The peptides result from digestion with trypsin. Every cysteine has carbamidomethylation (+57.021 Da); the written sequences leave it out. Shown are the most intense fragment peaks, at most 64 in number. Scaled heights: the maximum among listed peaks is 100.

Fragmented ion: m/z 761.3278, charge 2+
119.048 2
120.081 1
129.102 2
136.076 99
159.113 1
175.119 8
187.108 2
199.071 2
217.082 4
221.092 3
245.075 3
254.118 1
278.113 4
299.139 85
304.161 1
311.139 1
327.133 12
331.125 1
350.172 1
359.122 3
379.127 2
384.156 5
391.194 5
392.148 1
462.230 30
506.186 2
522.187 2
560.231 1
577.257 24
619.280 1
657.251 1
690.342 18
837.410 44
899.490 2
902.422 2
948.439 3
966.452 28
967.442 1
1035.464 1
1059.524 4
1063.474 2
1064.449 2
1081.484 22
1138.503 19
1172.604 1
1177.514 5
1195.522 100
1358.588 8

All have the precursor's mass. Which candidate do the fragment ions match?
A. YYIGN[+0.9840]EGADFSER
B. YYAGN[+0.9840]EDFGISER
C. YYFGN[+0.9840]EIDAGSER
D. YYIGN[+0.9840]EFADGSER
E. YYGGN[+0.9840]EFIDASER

It's E: YYGGN[+0.9840]EFIDASER.

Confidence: high
What each peak is:
y(1) 175.119
y(2) 304.161
y(3) 391.194
y(4) 462.230
y(5) 577.257
y(6) 690.342
y(7) 837.410
y(8) 966.452
y(9) 1081.484
y(10) 1138.503
y(11) 1195.522
y(12) 1358.588
b(2) 327.133
b(3) 384.156
y(5)-NH3 560.231
y(8)-H2O 948.439
y(9)-H2O 1063.474
y(9)-NH3 1064.449
y(11)-H2O 1177.514
a(2) 299.139
SE-H2O internal 199.071
SE internal 217.082
YG internal 221.092
N[+0.9840]E internal 245.075
YGG internal 278.113
GGN[+0.9840]E internal 359.122
N[+0.9840]EF internal 392.148
imm(F) 120.081
imm(Y) 136.076